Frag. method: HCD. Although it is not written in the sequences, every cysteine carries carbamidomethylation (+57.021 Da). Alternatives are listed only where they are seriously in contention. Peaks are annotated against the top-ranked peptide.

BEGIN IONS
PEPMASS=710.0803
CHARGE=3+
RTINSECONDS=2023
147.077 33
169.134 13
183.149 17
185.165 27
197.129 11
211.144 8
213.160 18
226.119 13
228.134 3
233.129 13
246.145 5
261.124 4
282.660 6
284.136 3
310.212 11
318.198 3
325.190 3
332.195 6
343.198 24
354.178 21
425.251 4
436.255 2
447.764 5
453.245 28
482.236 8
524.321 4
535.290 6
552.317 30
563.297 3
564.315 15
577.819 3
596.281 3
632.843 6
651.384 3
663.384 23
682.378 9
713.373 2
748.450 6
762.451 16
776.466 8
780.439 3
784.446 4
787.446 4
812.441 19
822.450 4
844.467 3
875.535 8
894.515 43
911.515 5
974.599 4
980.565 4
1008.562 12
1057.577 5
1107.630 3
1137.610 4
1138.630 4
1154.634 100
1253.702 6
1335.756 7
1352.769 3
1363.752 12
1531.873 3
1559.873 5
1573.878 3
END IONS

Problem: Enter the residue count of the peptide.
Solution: 19 residues long.

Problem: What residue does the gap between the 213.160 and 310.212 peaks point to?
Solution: The gap equals 97.052 and corresponds to proline (P), which has a residue mass of 97.053.

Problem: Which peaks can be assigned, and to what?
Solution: y1+ at 147.077, y2+ at 246.145, y3+ at 343.198, y8+ at 894.515, y8++ at 447.764, y9+ at 1057.577, y10+ at 1154.634, y10++ at 577.819, y11+ at 1253.702, y12+ at 1352.769, b2+ at 213.160, b3+ at 310.212, b7+ at 776.466, b8+ at 875.535, b9+ at 974.599, y2-H2O+ at 228.134, y7-NH3+ at 780.439, y10-NH3+ at 1137.610, a2+ at 185.165, int VP-CO at 169.134, int LP-CO at 183.149, int VP at 197.129, int LP at 211.144, int PQ at 226.119, int PY-CO at 233.129, int PY at 261.124, int PQQ at 354.178, int PIPQ at 436.255, int PQQV at 453.245, int PQQVV at 552.317, int PIPQQ at 564.315, int PIPQQV at 663.384, int PYPQRA at 713.373

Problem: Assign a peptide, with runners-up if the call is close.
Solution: VLPIPQQVVPYPQRAVPVQ, 0.99